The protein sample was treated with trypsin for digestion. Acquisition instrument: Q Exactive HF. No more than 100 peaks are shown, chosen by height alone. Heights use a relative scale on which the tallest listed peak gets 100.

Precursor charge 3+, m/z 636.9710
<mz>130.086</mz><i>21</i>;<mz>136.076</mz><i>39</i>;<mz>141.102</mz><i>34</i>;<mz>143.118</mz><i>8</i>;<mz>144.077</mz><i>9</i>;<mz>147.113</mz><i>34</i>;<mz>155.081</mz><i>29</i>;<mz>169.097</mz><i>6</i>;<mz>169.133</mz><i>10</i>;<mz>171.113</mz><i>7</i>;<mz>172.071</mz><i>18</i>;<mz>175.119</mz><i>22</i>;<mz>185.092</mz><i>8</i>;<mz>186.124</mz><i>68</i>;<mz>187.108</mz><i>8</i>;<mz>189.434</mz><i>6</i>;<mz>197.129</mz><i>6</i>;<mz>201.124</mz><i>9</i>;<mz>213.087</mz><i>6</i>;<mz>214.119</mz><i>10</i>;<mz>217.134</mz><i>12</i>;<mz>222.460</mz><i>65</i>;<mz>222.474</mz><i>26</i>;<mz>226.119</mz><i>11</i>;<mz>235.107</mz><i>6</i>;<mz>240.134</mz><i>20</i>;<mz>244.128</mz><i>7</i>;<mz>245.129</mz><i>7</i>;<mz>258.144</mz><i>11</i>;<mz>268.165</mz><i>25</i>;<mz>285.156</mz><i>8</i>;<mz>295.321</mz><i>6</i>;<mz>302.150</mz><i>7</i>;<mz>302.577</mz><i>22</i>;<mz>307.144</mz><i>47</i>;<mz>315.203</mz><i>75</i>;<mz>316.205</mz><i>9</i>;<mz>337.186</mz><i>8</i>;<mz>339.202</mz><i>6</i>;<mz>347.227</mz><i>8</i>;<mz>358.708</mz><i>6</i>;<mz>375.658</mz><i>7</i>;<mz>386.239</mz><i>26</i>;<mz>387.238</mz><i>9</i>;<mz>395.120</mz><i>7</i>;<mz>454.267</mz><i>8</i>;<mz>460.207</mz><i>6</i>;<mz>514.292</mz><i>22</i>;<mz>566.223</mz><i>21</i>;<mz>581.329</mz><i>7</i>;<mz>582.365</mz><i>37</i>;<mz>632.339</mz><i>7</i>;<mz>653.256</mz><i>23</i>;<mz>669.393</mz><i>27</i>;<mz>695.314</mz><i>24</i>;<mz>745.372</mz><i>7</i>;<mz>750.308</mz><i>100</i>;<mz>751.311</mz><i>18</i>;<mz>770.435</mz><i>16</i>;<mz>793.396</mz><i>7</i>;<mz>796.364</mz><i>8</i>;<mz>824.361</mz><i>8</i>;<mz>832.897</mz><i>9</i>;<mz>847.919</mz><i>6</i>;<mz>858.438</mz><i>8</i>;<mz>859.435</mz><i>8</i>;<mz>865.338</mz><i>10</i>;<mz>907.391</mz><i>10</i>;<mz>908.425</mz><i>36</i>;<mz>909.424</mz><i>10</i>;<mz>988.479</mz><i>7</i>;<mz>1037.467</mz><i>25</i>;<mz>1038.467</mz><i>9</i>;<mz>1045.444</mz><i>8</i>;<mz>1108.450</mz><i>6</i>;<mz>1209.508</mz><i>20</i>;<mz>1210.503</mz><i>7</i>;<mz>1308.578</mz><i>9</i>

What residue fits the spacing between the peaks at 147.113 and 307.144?
The gap equals 160.031 and corresponds to cysteine (C) with carbamidomethylation, which has a residue mass of 160.031.

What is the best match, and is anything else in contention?
FPGLSVVTDKDPSSGDC[Carbamidomethyl]K
Conf.: 99%

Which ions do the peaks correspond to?
750.308: y7; 307.144: y2; 147.113: y1; 268.165: int PGL; 695.314: y13-H2O(2+); 653.256: y6; 130.086: y1-NH3; 566.223: y5; 1209.508: y11; 240.134: int GLS-H2O; 751.311: y7 iso1; 217.134: a2; 258.144: int GLS; 865.338: y8; 832.897: y16(2+); 1308.578: y12; 454.267: int PGLSV; 245.129: b2; 375.658: y7(2+); 302.150: b3; 1210.503: y11 iso1; 1108.450: y10; 460.207: int TDKD